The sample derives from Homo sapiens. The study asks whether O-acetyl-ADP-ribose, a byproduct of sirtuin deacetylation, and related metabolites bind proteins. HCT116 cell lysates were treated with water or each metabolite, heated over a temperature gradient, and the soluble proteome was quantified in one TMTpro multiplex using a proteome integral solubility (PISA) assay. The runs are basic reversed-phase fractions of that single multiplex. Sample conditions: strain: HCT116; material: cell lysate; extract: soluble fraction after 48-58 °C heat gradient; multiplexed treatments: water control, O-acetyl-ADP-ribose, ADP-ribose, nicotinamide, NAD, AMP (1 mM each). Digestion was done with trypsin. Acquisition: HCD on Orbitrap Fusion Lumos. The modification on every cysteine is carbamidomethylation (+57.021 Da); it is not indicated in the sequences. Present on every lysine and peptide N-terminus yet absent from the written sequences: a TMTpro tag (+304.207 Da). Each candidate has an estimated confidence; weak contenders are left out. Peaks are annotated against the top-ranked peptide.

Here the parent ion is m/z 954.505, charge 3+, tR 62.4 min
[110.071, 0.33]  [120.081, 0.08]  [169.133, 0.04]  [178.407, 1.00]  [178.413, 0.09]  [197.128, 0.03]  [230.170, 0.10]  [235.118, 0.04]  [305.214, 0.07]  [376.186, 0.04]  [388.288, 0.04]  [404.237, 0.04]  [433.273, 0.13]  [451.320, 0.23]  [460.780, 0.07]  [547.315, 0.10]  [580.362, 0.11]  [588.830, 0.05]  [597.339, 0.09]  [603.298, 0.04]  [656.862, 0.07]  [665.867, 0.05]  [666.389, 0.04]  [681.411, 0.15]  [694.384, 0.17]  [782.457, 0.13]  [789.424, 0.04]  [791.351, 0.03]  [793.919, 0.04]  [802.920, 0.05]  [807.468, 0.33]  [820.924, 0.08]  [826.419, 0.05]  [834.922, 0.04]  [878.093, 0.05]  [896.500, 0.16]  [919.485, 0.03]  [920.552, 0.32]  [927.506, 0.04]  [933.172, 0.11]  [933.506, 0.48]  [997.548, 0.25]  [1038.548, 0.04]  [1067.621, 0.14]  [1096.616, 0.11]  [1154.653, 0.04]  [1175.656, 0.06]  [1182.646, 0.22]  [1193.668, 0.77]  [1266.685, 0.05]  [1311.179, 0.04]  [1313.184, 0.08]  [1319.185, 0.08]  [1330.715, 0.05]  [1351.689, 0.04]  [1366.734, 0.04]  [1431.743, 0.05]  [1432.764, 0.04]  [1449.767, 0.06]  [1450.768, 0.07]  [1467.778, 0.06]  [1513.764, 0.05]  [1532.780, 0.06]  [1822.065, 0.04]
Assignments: H immonium (110.071), F immonium (120.081), PV-28 internal (169.133), PV internal (197.128), HP internal (235.118), whole tag (305.214), LFD internal (376.186), b1 (433.273), y1 (451.320), b2 (547.315), y2 (580.362), y8-17(2+) (588.830), y8(2+) (597.339), y9-18(2+) (656.862), y9(2+) (665.867), a3 (666.389), y3 (681.411), b3 (694.384), y4 (782.457), b4 (807.468), b11(2+) (834.922), y5 (896.500), b5 (920.552), p-64(3+) (933.172), y6 (997.548), b6 (1067.621), y7 (1096.616), a7 (1154.653), y8-18 (1175.656), b7 (1182.646), y8 (1193.668), b9-64 (1366.734), b10-64 (1467.778), b10-18 (1513.764)
Rank 1: QNFLLFDM(ox)TTHPVTNTTEK 99%
Elemental formula: C115[13C]14H203N27[15N]4O39S
Theoretical neutral mass: 2860.4926 Da
Matched intensity: 61%
Cleavages seen: 16 of 18
Taxon: Homo sapiens
Precursor neutral mass: 2860.493 Da
Order not shown by the fragments: M8-T10